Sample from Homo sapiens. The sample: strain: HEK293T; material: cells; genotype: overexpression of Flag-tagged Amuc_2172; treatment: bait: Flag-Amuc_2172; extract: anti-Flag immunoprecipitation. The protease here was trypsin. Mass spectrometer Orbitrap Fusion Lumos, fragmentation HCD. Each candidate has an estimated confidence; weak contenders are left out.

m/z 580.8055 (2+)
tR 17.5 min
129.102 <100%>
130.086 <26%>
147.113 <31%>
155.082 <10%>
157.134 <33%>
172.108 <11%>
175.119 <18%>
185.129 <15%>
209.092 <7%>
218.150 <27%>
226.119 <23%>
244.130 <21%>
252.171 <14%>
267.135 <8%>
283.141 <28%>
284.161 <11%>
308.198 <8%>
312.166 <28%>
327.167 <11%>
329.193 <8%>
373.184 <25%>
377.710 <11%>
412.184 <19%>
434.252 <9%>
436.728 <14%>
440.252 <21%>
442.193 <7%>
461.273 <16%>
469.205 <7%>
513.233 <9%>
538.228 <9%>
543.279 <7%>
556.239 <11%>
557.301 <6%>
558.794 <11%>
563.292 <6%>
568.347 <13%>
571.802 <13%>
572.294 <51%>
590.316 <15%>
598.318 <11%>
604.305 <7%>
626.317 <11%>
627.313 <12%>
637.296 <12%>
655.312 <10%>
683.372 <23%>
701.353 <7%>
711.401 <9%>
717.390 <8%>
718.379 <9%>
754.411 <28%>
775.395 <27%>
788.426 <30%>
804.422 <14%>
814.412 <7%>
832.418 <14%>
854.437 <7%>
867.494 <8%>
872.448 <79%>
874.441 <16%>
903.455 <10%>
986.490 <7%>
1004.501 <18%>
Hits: {"RTDALTSSPGR": 0.99}
Mods: none | Monoisotopic mass: 1159.5945 Da | Mass error: +1.6 ppm | Cleavages seen: 7 of 10 | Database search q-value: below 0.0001 | From protein: DNA replication licensing factor MCM2 (MCM2, P49736) | Organism: Homo sapiens | Measured neutral mass: 1159.596 Da
Identified fragments:
572.294 parent-NH3^2+
788.426 y8
312.166 y3-NH3
373.184 b3
175.119 y1
1004.501 y10
832.418 b8
804.422 a8
571.802 parent-H2O^2+
903.455 y9
717.390 y7
329.193 y3
986.490 b10
604.305 y6
814.412 b8-H2O
557.301 b5